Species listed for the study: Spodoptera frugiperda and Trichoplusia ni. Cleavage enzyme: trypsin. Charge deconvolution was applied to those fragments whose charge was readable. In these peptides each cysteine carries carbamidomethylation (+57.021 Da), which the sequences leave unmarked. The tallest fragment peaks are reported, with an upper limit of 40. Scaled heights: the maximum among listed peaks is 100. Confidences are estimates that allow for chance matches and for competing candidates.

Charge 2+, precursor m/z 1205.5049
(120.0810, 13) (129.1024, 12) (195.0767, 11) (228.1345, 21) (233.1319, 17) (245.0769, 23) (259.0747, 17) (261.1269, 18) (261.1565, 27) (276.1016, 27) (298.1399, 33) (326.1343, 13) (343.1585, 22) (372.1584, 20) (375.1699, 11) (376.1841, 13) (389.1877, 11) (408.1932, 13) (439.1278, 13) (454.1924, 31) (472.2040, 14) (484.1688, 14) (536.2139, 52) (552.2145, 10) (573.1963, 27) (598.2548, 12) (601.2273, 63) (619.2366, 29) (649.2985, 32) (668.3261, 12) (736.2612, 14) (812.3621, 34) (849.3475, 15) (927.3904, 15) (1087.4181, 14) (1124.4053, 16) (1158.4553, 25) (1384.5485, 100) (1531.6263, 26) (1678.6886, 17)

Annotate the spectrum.
y11 (1384.5485), b5-H2O (601.2273), y4 (536.2139), y6 (812.3621), PEA internal (298.1399), y5 (649.2985), b4-H2O (454.1924), b5 (619.2366), y2 (261.1565), PEACD internal (573.1963), QM(+15.99) internal (276.1016), y12 (1531.6263), y9 (1158.4553), b2 (245.0769), DVQ internal (343.1585), VQ internal (228.1345), M(+15.99)I internal (261.1269), M(+15.99)I-CO internal (233.1319), y13 (1678.6886), y7 (927.3904), b4 (472.2040), y8 (1087.4181), PEACDY internal (736.2612), immonium F (120.0810), M(+15.99)IF internal (408.1932), b3-H2O (326.1343), y3 (376.1841), CDY internal (439.1278), b6-CH4SO (668.3261), y1-H2O (129.1024), VQM(+15.99) internal (375.1699), QM(+15.99)I internal (389.1877), CDYL internal (552.2145)

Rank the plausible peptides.
EDVQM(+15.99)IFFPEACDYLCDNK
Confidence: 0.99

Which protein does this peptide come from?
Nitrilase and fragile histidine triad fusion protein NitFhit (LOC118280477, A0A9R0DJ56, Spodoptera frugiperda), residues 59 to 77; it is shared, with other genes numbering 1.